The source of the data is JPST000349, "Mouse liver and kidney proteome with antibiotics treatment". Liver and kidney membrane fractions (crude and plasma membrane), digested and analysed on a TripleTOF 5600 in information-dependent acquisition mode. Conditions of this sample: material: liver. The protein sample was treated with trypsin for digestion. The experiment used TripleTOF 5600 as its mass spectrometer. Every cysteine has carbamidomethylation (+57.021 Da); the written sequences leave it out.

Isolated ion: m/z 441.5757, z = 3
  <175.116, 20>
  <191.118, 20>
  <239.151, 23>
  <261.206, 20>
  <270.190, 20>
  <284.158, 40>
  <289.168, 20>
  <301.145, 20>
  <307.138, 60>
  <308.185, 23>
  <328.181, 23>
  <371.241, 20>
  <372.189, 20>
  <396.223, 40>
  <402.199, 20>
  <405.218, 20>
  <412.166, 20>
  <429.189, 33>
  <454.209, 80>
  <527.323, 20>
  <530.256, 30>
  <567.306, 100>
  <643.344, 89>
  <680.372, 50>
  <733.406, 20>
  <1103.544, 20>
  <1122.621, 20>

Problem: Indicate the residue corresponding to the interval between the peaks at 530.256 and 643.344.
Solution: A residue mass of 113.084, that of leucine or isoleucine (L/I), matches the observed gap of 113.088.

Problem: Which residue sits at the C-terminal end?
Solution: Lysine, written K.

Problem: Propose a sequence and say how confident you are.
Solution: TQKGDILLFCK - 99%

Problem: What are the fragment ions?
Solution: y(4) at 567.306, b(6) at 643.344, y(3) at 454.209, y(2) at 307.138, y(5) at 680.372, b(5) at 530.256

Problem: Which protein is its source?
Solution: Phospholipid-transporting ATPase 11C (Atp11c, Q9QZW0), residues 553 to 563.